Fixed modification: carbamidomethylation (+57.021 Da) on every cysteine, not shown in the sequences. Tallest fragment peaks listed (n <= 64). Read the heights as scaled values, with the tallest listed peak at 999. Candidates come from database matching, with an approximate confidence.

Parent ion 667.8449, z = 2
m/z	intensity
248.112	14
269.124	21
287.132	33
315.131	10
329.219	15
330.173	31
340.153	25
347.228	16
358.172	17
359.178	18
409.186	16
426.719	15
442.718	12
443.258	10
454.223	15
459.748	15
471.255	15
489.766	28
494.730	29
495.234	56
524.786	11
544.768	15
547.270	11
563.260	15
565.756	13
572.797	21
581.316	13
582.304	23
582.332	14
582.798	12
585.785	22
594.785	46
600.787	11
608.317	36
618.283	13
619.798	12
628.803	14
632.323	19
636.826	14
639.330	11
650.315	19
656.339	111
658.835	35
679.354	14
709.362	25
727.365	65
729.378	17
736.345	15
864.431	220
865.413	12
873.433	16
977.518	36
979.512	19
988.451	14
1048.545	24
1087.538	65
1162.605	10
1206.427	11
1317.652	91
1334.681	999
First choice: ATNALHAGHDVTK
Est. probability: 99%
Alternatives: none
PTMs: none
Molecular formula: C56H91N19O19
Intensity explained: 77%
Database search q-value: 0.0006
Termini: one end was not made by the enzyme
Fragment assignments: y3 347.228, y6 656.339, y7 727.365, y8 864.431, y9 977.518, y10 1048.545, y10^2 524.786, y11 1162.605, y12^2 632.323, b3 287.132, b4 358.172, b5 471.255, b6 608.317, b7 679.354, b9 873.433, b10 988.451, b10^2 494.730, b11 1087.538, b12^2 594.785, y3-18 329.219, y5-18 581.316, y7-18 709.362, y11-18^2 572.797, b3-18 269.124, b5-17 454.223, b12-18^2 585.785, a5 443.258, parent-18^2 658.835, parent 1334.681

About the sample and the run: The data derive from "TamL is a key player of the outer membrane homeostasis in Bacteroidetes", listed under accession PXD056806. The sample was prepared from Flavobacterium johnsoniae. Proteins were digested with trypsin. Note that the instrument was timsTOF Pro.